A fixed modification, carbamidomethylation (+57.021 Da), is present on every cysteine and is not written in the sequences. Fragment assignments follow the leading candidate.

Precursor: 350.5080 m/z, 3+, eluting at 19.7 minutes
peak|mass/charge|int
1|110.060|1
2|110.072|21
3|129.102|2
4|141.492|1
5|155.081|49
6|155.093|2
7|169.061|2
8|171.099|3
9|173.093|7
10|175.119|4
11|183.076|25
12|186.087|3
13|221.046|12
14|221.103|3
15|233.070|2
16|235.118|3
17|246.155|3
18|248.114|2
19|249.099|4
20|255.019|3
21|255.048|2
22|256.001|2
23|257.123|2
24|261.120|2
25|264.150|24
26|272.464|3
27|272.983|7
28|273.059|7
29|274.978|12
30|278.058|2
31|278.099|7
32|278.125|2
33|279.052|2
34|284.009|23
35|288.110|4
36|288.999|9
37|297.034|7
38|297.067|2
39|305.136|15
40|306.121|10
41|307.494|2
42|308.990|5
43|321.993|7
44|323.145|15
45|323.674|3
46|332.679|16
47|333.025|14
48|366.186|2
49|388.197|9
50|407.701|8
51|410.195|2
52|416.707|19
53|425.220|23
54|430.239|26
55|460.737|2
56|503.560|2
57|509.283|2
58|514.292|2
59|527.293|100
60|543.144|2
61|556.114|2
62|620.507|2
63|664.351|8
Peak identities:
175.119,y1 +R
246.155,y2 +A
430.239,y4 +PS
527.293,y5 +P
264.150,y5²⁺
664.351,y6 +H
332.679,y6²⁺
425.220,y8²⁺ +GQ
460.737,y9²⁺ +A
307.494,y9³⁺
509.283,y5-H2O
323.674,y6-H2O²⁺
388.197,y7-NH3²⁺
416.707,y8-NH3²⁺
183.076,b2-H2O
173.093,a2
186.087,int(GQ)
235.118,int(HP)
257.123,int(AGQ)
323.145,int(GQH)
110.072,imm(H)
Candidate: EAGQHPPSAR [99%]
Chemical formula: C43H68N16O15
Error: -2.7 ppm
Matched intensity: 56%

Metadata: Species of origin: Homo sapiens. Enzymatic digestion was performed using trypsin. The method of fragmentation was HCD.